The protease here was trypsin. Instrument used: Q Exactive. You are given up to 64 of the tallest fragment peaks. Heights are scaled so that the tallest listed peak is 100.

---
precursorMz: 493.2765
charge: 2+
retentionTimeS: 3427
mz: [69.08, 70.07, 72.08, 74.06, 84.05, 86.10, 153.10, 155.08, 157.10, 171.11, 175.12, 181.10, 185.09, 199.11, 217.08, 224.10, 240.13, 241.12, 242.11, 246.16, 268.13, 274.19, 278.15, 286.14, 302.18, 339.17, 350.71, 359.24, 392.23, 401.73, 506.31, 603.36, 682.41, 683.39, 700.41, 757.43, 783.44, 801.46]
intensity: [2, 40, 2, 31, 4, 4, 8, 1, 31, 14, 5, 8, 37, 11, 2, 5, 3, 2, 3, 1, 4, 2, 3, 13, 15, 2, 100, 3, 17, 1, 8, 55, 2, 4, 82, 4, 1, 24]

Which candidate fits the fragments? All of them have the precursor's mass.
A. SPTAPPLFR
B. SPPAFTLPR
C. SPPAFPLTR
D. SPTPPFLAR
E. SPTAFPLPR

D - SPTPPFLAR.

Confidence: confident, 99%
Fragment annotation:
70.07: immonium P
74.06: immonium T
86.10: immonium L/I
157.10: a2
171.11: internal PT-CO
175.12: y1
181.10: internal PT-H2O
185.09: b2
199.11: internal PT
246.16: y2
268.13: b3-H2O
286.14: b3
302.18: y5²⁺
350.71: y6²⁺
359.24: y3
392.23: y7-H2O²⁺
506.31: y4
603.36: y5
683.39: y6-NH3
700.41: y6
801.46: y7